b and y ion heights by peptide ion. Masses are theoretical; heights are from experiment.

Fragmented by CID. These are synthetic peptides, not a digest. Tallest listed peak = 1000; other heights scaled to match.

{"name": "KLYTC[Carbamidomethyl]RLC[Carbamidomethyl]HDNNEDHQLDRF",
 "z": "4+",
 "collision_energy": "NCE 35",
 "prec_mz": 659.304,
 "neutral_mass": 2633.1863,
 "msms": [[203.128, 1, "b3++"], [242.186, 17, "b2"], [272.477, 1, "y6+++"], [310.819, 3, "y7+++"], [312.509, 1, "b7+++"], [322.187, 92, "y2"], [333.668, 2, "b5++"], [339.682, 6, "y5++"], [365.853, 3, "b8+++"], [391.848, 4, "y9+++"], [405.250, 9, "b3"], [408.212, 159, "y6++"], [411.539, 4, "b9+++"], [411.718, 4, "b6++"], [437.214, 43, "y3"], [465.725, 80, "y7++"], [468.204, 5, "y11+++"], [468.260, 5, "b7++"], [487.896, 12, "b11+++"], [506.297, 5, "b4"], [525.910, 14, "b12+++"], [530.246, 17, "y8++"], [548.276, 14, "b8++"], [550.298, 179, "y4"], [568.924, 43, "b13+++"], [587.268, 15, "y9++"], [604.929, 72, "y14+++"], [607.267, 42, "b14+++"], [616.805, 33, "b9++"], [644.289, 196, "y10++"], [652.953, 15, "b15+++"], [674.318, 81, "b10++"], [678.357, 164, "y5"], [695.639, 154, "b16+++"], [701.803, 36, "y11++"], [710.306, 54, "y16+++"], [731.340, 17, "b11++"], [733.334, 31, "b17+++"], [743.989, 212, "y17+++"], [770.332, 27, "y12++"], [771.676, 94, "b18+++"], [798.343, 959, "y18+++"], [815.416, 90, "y6"], [822.429, 8, "b6"], [836.038, 1000, "y19+++"], [850.348, 25, "y13++"], [852.883, 181, "b13++"], [906.890, 101, "y14++"], [910.396, 228, "b14++"], [930.443, 41, "y7"], [935.513, 5, "b7"], [978.926, 60, "b15++"], [1059.485, 9, "y8"], [1064.955, 13, "y16++"], [1095.544, 4, "b8"], [1099.497, 1, "b17++"], [1115.479, 15, "y17++"], [1173.528, 9, "y9"], [1197.011, 3, "y18++"], [1232.603, 2, "b9"], [1253.553, 1, "y19++"], [1287.571, 9, "y10"], [1347.630, 2, "b10"], [1402.598, 6, "y11"]]}

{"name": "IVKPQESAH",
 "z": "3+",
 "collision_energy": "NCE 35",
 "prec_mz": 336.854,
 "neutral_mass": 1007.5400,
 "msms": [[156.077, 31, "y1"], [171.131, 3, "b3++"], [213.160, 98, "b2"], [222.098, 1, "y4++"], [227.114, 3, "y2"], [283.687, 5, "b5++"], [286.127, 2, "y5++"], [314.146, 13, "y3"], [348.208, 2, "b6++"], [391.724, 2, "b7++"], [398.701, 942, "y7++"], [427.243, 10, "b8++"], [438.307, 2, "b4"], [443.188, 10, "y4"], [448.235, 1000, "y8++"], [566.366, 1, "b5"], [571.247, 3, "y5"], [668.300, 50, "y6"]]}

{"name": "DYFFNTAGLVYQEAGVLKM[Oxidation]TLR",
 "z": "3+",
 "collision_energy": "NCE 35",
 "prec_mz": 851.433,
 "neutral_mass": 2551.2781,
 "msms": [[279.098, 77, "b2"], [288.203, 1, "y2"], [332.694, 1, "y5++"], [389.236, 5, "y6++"], [389.251, 5, "y3"], [426.166, 169, "b3"], [438.770, 2, "y7++"], [467.281, 7, "y8++"], [502.800, 4, "y9++"], [536.286, 15, "y4"], [567.321, 7, "y10++"], [573.234, 61, "b4"], [631.350, 23, "y11++"], [664.381, 14, "y5"], [687.277, 34, "b5"], [712.882, 84, "y12++"], [762.416, 220, "y13++"], [777.465, 23, "y6"], [788.325, 84, "b6"], [818.958, 114, "y14++"], [859.362, 22, "b7"], [876.534, 6, "y7"], [882.987, 543, "y16++"], [916.384, 14, "b8"], [933.511, 433, "y17++"], [933.555, 433, "y8"], [990.533, 886, "y18++"], [1004.592, 32, "y9"], [1029.468, 22, "b9"], [1064.067, 1000, "y19++"], [1082.525, 2, "b19++"], [1128.536, 86, "b10"], [1133.048, 1, "b20++"], [1133.635, 12, "y10"], [1137.601, 596, "y20++"], [1189.590, 1, "b21++"], [1261.693, 10, "y11"], [1291.599, 2, "b11"], [1419.658, 1, "b12"], [1424.757, 4, "y12"], [1523.825, 1, "y13"], [1676.759, 1, "b15"], [1775.828, 1, "b16"]]}

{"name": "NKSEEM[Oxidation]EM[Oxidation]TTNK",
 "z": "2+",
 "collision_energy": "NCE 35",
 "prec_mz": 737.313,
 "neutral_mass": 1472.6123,
 "msms": [[243.145, 150, "b2"], [261.156, 69, "y2"], [330.177, 88, "b3"], [362.203, 86, "y3"], [368.153, 11, "b6++"], [370.168, 7, "y6++"], [459.220, 112, "b4"], [463.251, 245, "y4"], [506.192, 19, "b8++"], [508.207, 19, "y8++"], [556.715, 18, "b9++"], [572.728, 125, "y9++"], [588.262, 199, "b5"], [607.239, 46, "b10++"], [610.286, 168, "y5"], [616.245, 60, "y10++"], [664.261, 163, "b11++"], [680.292, 350, "y11++"], [739.329, 3, "y6"], [864.340, 126, "b7"], [886.365, 272, "y7"], [1011.376, 93, "b8"], [1015.407, 224, "y8"], [1112.423, 94, "b9"], [1144.450, 262, "y9"], [1213.471, 239, "b10"], [1231.482, 1000, "y10"], [1327.514, 132, "b11"], [1359.577, 4, "y11"]]}